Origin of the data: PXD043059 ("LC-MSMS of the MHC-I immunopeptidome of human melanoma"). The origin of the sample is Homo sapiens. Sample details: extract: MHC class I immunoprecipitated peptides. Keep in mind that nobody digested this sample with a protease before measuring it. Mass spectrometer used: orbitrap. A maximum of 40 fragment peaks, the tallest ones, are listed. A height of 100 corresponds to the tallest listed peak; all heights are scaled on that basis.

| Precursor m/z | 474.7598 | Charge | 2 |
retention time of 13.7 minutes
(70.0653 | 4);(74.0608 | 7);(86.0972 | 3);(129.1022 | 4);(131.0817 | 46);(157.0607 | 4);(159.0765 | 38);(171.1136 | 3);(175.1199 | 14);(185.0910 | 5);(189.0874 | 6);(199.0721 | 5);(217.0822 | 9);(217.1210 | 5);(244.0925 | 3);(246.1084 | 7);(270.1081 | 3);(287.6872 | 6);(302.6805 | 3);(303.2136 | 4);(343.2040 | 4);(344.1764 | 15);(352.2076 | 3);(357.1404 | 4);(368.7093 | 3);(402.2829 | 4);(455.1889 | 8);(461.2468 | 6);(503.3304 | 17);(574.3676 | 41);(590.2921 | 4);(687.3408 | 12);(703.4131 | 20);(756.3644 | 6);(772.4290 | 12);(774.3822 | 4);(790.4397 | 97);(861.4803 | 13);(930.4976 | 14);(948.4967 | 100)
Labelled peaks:
ion	m/z
y1+ +R	175.1199
y2+ +K	303.2136
y3+ +V	402.2829
y4+ +T	503.3304
y5+ +A	574.3676
y5++	287.6872
y6+ +E	703.4131
y6++	352.2076
y7+ +S	790.4397
y8+ +A	861.4803
b2+ +SA	159.0765
b3+ +S	246.1084
y6-H2O++	343.2040
y7-H2O+	772.4290
b4-H2O+	357.1404
a2+	131.0817
int SE-CO	189.0874
int SE-H2O	199.0721
int SE	217.0822
immonium T	74.0608
Suggested sequence: SASEATVKR, very high, 99%
PTMs: none
Chemical formula: C38H69N13O15
Calculated mass: 947.5036 Da
Mass error: +1.5 ppm
Backbone bonds with an ion: 8 of 8
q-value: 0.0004
Neutral mass: 947.505 Da
Stretches of unproven order: none